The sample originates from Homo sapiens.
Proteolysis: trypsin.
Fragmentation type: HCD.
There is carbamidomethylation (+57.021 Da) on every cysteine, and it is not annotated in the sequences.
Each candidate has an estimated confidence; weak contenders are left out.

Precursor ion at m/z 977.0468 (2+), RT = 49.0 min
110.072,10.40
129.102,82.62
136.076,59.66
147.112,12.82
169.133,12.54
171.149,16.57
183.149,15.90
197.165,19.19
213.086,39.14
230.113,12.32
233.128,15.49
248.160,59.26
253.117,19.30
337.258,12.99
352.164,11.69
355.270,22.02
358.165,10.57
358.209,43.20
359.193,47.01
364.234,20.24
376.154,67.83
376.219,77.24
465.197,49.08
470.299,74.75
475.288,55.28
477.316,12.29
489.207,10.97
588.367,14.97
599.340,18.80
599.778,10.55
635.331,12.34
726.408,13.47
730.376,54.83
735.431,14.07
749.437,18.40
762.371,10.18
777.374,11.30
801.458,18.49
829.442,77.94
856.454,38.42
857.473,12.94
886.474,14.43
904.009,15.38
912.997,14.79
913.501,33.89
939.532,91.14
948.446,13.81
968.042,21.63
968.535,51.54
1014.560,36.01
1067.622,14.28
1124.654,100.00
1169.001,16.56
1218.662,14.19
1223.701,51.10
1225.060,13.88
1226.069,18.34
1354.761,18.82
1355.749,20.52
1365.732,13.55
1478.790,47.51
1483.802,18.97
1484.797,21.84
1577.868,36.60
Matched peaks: 129.10: y1-H2O; 147.11: y1; 230.11: internal QT; 248.16: y2; 337.26: b3-H2O; 352.16: internal GFF; 355.27: b3; 358.21: y3-H2O; 359.19: y3-NH3; 376.22: y3; 470.30: b4; 475.29: y4; 588.37: y5; 599.34: b5; 730.38: b6; 735.43: y6; 829.44: b7; 856.45: y15^2; 886.47: b8; 904.01: b16^2; 913.00: y16^2; 939.53: y8; 968.04: prec-H2O^2; 968.54: prec-NH3^2; 1014.56: b9; 1067.62: y9; 1124.65: y10; 1218.66: b11; 1223.70: y11; 1354.76: y12; 1365.73: b12; 1478.79: b13; 1483.80: y13; 1484.80: y13 M+1; 1577.87: b14
Proposed sequence: KLIDEMVGKGFFLVQTK [near certain, 99%]
Elemental formula: C91H149N21O24S
Calculated mass: 1952.0805 Da
Error: -0.7 ppm
Share of listed intensity explained: 68%
Residues the ladder does not order: G10-F11